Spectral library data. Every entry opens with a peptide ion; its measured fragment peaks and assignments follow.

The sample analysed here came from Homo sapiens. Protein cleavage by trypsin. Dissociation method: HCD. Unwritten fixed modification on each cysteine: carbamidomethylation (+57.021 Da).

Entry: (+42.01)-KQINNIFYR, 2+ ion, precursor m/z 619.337
143.1176  9 = a1
157.1335  5
158.0920  2 = y1-17
175.1184  25 = y1
183.0552  6
183.1489  1
187.1436  4
188.1386  42
199.1808  2
201.1228  8
215.1388  10
228.1338  5 = internal-IN
229.1180  6
231.0961  1
242.1488  2 = internal-QI
243.1337  5
254.1502  4
262.1503  4
265.1187  3
274.1864  1
282.1436  12 = b2-17
288.2023  2
299.1706  52 = b2
299.2043  2
300.0654  5
304.1613  2
309.1261  2
311.1356  1 = internal-FY
338.1817  13 = y2
342.1769  2 = internal-INN
349.2229  2
354.1110  1
361.1823  6
373.1867  2
384.2598  4 = a3
412.2545  11 = b3
432.2545  7
433.2050  2
468.2261  2 = y3-17
478.2665  2
485.2493  21 = y3
492.2381  2
495.2325  2
496.7494  2
508.2506  6
514.2701  2
524.2978  2
525.2812  5
533.7783  2
542.2578  2
545.3436  8
554.8088  2
565.7790  1
579.2886  10
581.3002  2
588.3094  2
589.2914  43
593.3062  7
598.3311  9 = y4
599.3448  2
601.8185  23
610.8234  8 = parent-17^2+
614.3027  7
623.3166  5 = b5-17
643.8801  5
645.3952  2
658.4238  9
678.3522  7
694.3379  2
702.3774  12
708.4077  1
712.3754  18 = y5
749.3904  7
750.3832  5
753.4293  3 = b6
785.4119  2
789.3975  2
806.4117  13
809.3931  6 = y6-17
820.4287  12
826.4190  54 = y6
837.3876  5
849.4099  4
882.4389  2
922.4731  6 = y7-17
939.5023  100 = y7
946.4484  1
951.4879  2
974.4158  2
991.4783  5
1006.5472  2
1007.5305  2
1010.5011  11
1023.5217  2
1050.5350  15 = y8-17
1055.4834  5
1067.5583  24 = y8
1078.5272  7
1087.5109  3
1116.6456  2
Conf.: fairly high, 85%
Lower-ranked matches: K(+42.01)QINNIFYR [very low, 10%]

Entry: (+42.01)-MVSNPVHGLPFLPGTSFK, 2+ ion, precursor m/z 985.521
110.0718  3 = Imm-H
120.0812  2 = Imm-F
129.1026  5 = y1-18
130.0867  3 = y1-17
147.1131  8 = y1
155.0820  1 = internal-PG
169.1339  2
174.0585  2 = b1
195.0886  2 = internal-HG
202.0823  1 = internal-SN
217.1339  1
228.1344  1
238.1191  2 = internal-PGT-18
245.1293  2 = a2
256.1295  3 = internal-PGT
273.1272  22 = b2
276.1702  1 = y2-18
283.1408  6 = internal-VSN-18
290.1612  1
294.1819  11 = y2
299.1361  1 = internal-SNP
301.1512  5 = internal-VSN
306.1924  2
307.1410  3
308.1725  3 = internal-HGL
311.1719  2 = internal-NPV
322.1521  2
325.1511  4
334.1878  3 = internal-PVH
342.1489  9 = b3-18
343.1596  3 = internal-PGTS
358.2139  2 = internal-LPF
360.1593  7 = b3
381.2145  12 = y3
391.2102  2 = internal-PVHG
398.2050  2 = internal-VSNP
444.2234  1
456.1920  14 = b4-18
462.2353  2
472.2206  4
474.2028  10 = b4
476.3030  1
482.2620  4 = y4
490.2298  2 = internal-PGTSF
504.2942  6 = internal-PVHGL
505.3046  1
508.2422  2
539.2839  5 = y5
571.2565  9 = b5
618.3277  7 = y6-18
625.3001  2
636.3368  100 = y6
642.3286  2 = a6
650.8574  11 = y12^2+
653.2993  5 = b6-17
665.3803  2
670.3237  5 = b6
705.3754  2
739.9130  1 = y14-18^2+
740.4164  2 = y14-18^2+ isotope
748.9187  32 = y14^2+
749.4200  38 = y7
779.3886  6 = a7
797.4334  1 = y15-17^2+
805.9407  7 = y15^2+
807.3829  25 = b7
840.9490  1 = y16-17^2+
849.4556  10 = y16^2+
861.4991  2
864.4052  11 = b8
896.4902  1 = y8
898.9918  6 = y17^2+
949.4932  2 = a9
963.5052  1
964.0107  2
967.5049  2
968.0081  3
975.5340  1 = y9-18
976.5151  10 = parent-18^2+
977.0139  16 = parent-18^2+ isotope
977.4968  40 = b9
987.4856  4
993.5422  27 = y9
1106.6272  4 = y10
1163.6484  16 = y11
1221.6121  4 = b11
1300.7097  8 = y12
1306.6923  2 = a12
1334.6973  19 = b12
1496.8300  4 = y14
Conf.: high, 99%

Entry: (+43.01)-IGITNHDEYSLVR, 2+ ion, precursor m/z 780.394
110.0718  55 = Imm-H
112.0871  3 = Imm-R-17
120.0805  11
129.1026  43 = a1
130.0860  6
136.0750  10 = Imm-Y
143.1178  24 = internal-GI-28
147.1123  9
157.0975  21 = b1
158.0917  5 = y1-17
171.1131  23 = internal-GI
173.1281  4 = internal-SL-28
175.1191  77 = y1
185.1282  3
187.1441  9 = internal-IT-28
197.1292  3 = internal-IT-18
201.1229  5 = internal-SL
214.1186  46 = b2
215.1401  8 = internal-IT
216.0972  6 = internal-TN
228.1338  5
234.2302  4
235.0838  3
237.1232  10
252.1093  8 = internal-NH
253.0930  10 = internal-HD
254.1504  6 = internal-GIT-18
257.1600  11 = y2-17
260.1949  3
265.1182  5
272.1603  19 = internal-GIT
274.1871  6 = y2
282.1804  5
284.1969  4
299.2078  21 = a3
310.1764  4
322.1876  13
327.2036  17 = b3
330.1317  3
336.1307  3
341.2184  14
353.1564  5 = internal-TNH
367.2370  5
370.2440  3 = y3-17
385.2447  10
387.2697  6 = y3
409.2033  3
410.2387  4 = b4-18
411.2271  4
428.2513  3 = b4
437.2511  3
468.1807  8 = internal-TNHD
474.3044  20 = y4
509.7517  49 = y8^2+
523.2653  4
540.7416  9
549.7521  17
558.2609  16 = y9-17^2+
566.7762  17 = y9^2+
577.7739  3
597.2307  4
599.7801  13
608.2866  3 = y10-18^2+
608.7839  32 = y10-17^2+
617.2979  32 = y10^2+
636.3493  5
637.3681  39 = y5
650.2935  3
665.3275  4 = y11-17^2+
673.8386  10 = y11^2+
684.8356  4
685.3350  5
693.3438  4 = b12^2+
693.8387  19 = y12-17^2+
702.3509  38 = y12^2+
737.3951  3
738.3821  11
741.3780  4
748.3998  11 = y6-18
750.3842  29
758.8925  38
763.3727  11
764.3630  10
766.4087  54 = y6
771.8768  5 = parent-17^2+
828.3452  3
880.4205  3
881.4362  100 = y7
923.4143  4 = b8
948.4583  5
1018.4925  72 = y8
1028.4644  3
1098.4917  4
1112.4923  3
1115.5088  14 = y9-17
1132.5358  32 = y9
1216.5623  5 = y10-17
1233.5848  72 = y10
1403.6984  5 = y12
1404.6810  5
Conf.: high, 99%

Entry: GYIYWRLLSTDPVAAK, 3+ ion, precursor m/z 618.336
110.0717  3
116.0706  1
119.0492  3
120.0810  13
129.1024  19 = y1-18
130.0864  11 = y1-17
136.0655  2
136.0758  66 = Imm-Y
136.0861  2
143.1177  2 = internal-VA-28
147.1129  12 = y1
157.1338  2
159.0918  7 = Imm-W
169.1334  5 = internal-PV-28
171.0761  1 = internal-ST-18
171.1127  2 = internal-VA
173.1283  6
175.1189  7
185.1285  1
185.1651  1
187.1074  2
187.1438  2
189.0870  2 = internal-ST
193.0974  100 = a2
197.1286  7 = internal-PV
199.1804  11 = internal-LL-28
200.1390  2 = y2-18
201.1234  7 = y2-17
213.0869  2 = internal-DP
213.1594  1
218.1500  9 = y2
221.0920  49 = b2
227.1750  3 = internal-LL
235.1073  3
243.1351  2
249.1600  17 = internal-YI-28
258.1421  1
260.1978  3
261.1597  8
263.1022  2
268.1661  2 = internal-PVA
272.1727  2
273.0296  3
277.1553  6 = internal-YI
284.0093  2
284.1243  1
286.1046  2 = internal-STD-18
289.1546  15
289.1871  12 = y3
304.1133  2 = internal-STD
313.1485  1
315.0401  3
334.1761  23 = b3
339.2036  9 = internal-PVAA
343.1914  1
357.2159  2
373.2841  2
385.2664  1
418.2303  6
467.3015  3
467.7760  2
476.7533  2 = b7^2+
485.3084  86 = y5
496.9903  2
498.3382  2
500.2858  3
506.2496  2 = internal-YWR
531.3145  3
571.2762  2
579.2935  2
593.3549  1
600.3381  7 = y6
608.3132  2
615.3062  5
620.3328  2
636.3621  2
678.8856  18 = y12^2+
679.3882  19 = y12^2+ isotope
686.3647  2
693.3304  3
701.3860  8 = y7
732.4193  7
758.8914  2
760.4166  38 = y13^2+
786.4362  2
788.4153  37 = y8
816.9596  18 = y14^2+
817.4599  22 = y14^2+ isotope
837.4200  2
839.4179  7 = b6
845.4937  2
868.4351  2
872.4597  14
901.5024  2 = y9
902.5129  3
952.5078  7 = b7
953.5132  8 = b7 isotope
1035.5280  22
1065.5853  2 = b8
1148.6140  12
Conf.: high, 99%